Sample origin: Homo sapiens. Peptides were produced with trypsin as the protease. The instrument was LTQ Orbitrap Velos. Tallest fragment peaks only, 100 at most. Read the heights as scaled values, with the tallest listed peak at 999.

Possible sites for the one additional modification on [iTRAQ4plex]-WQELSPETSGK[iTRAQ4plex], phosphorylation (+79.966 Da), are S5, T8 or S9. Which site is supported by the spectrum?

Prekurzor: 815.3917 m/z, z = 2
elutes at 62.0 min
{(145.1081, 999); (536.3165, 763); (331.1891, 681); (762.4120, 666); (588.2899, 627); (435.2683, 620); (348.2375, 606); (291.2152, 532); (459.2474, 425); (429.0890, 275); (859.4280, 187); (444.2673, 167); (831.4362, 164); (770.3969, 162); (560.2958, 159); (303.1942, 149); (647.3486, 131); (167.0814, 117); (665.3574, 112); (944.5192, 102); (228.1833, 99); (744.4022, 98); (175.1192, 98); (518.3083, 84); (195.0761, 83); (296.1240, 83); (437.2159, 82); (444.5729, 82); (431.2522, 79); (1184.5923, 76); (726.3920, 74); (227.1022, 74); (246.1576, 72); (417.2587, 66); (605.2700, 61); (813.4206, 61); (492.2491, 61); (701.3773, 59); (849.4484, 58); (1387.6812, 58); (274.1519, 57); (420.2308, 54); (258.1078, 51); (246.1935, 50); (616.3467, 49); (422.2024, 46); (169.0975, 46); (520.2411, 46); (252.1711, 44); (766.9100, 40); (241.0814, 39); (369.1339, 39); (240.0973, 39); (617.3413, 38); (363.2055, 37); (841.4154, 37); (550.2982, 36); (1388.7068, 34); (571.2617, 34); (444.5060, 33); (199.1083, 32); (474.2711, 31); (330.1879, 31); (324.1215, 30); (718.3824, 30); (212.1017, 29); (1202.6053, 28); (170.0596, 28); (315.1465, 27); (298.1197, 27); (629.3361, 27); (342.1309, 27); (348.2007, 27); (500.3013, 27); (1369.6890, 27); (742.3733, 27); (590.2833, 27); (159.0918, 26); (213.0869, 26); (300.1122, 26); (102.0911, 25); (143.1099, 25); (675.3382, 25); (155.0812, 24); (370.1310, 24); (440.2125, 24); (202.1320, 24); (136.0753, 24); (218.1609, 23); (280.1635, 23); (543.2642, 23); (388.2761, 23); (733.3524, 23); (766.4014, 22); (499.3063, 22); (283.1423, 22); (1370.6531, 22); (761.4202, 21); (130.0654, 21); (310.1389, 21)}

For y4 at 536.3165, y5 at 665.3574 and y6 at 762.4120, S5 gives a match and placement on T8 gives none. Checked against y3 at 435.2683, y4 at 536.3165 and y6 at 762.4120: S5 fits, no fit for S9. The modification sits at S5, so the peptide is [iTRAQ4plex]-WQELS[Phospho]PETSGK[iTRAQ4plex].

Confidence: 99%
What each peak is:
- 291.22: y1 +K[iTRAQ4plex]
- 348.24: y2 +G
- 435.27: y3 +S
- 536.32: y4 +T
- 665.36: y5 +E
- 762.41: y6 +P
- 331.19: b1 +[iTRAQ4plex]-W
- 459.25: b2 +Q
- 588.29: b3 +E
- 701.38: b4 +L
- 417.26: y3-H2O
- 518.31: y4-H2O
- 647.35: y5-H2O
- 744.40: y6-H2O
- 831.44: y7-H3PO4
- 944.52: y8-H3PO4
- 571.26: b3-NH3
- 770.40: b5-H3PO4
- 303.19: a1
- 431.25: a2
- 560.30: a3
- 766.40: precursor-H3PO4 2+
- 199.11: int(PE-CO)
- 227.10: int(PE)
- 240.10: int(QE-H2O)
- 258.11: int(QE)
- 159.09: imm(W)
- 145.11: whole tag
- 766.91: precursor-H3PO4 2+ M+1